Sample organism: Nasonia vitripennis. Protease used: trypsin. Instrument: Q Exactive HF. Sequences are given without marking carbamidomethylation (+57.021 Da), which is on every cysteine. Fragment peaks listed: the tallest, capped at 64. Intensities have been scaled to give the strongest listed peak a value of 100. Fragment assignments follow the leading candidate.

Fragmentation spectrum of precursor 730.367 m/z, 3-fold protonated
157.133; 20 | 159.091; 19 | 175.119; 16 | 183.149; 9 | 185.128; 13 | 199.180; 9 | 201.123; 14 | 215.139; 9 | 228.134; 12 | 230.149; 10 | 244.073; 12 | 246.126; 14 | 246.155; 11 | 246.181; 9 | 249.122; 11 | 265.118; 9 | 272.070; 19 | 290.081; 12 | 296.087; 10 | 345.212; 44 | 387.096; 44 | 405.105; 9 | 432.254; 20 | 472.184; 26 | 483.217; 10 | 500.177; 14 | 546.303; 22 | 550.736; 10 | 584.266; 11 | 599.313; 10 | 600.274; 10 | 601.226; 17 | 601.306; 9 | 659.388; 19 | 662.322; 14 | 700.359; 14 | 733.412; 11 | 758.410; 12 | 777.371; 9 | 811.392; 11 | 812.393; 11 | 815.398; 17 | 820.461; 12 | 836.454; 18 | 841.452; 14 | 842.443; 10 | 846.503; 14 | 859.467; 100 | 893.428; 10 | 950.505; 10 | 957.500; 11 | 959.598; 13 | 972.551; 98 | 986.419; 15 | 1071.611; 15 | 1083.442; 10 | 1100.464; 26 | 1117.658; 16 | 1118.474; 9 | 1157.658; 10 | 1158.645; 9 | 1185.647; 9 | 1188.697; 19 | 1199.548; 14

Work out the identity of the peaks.
| m/z | ion |
|---|---|
| 246.181 | y2 |
| 432.254 | y3 |
| 546.303 | y4 |
| 659.388 | y5 |
| 859.467 | y7 |
| 972.551 | y8 |
| 1071.611 | y9 |
| 1185.647 | y10 |
| 836.454 | y14^2+ |
| 950.505 | y16^2+ |
| 290.081 | b2 |
| 405.105 | b3 |
| 1118.474 | b9 |
| 841.452 | y7-H2O |
| 842.443 | y7-NH3 |
| 272.070 | b2-H2O |
| 387.096 | b3-H2O |
| 500.177 | b4-H2O |
| 601.226 | b5-H2O |
| 986.419 | b8-H2O |
| 1100.464 | b9-H2O |
| 550.736 | b9-H2O^2+ |
| 1199.548 | b10-H2O |
| 600.274 | b10-H2O^2+ |
| 157.133 | int. AL-CO |
| 185.128 | int. AL |
| 215.139 | int. IT |
| 228.134 | int. LN |
| 230.149 | int. TK |
| 159.091 | imm(W) |

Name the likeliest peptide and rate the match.
ECDITKEQNVIEALNWVK (confident)

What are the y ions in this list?
y2, y3, y4, y5, y7, y8, y9, y10, y14 and y16.

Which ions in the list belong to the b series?
b2, b3 and b9.

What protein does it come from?
Uncharacterized protein (A0A7M7GCZ7), residues 325 to 342.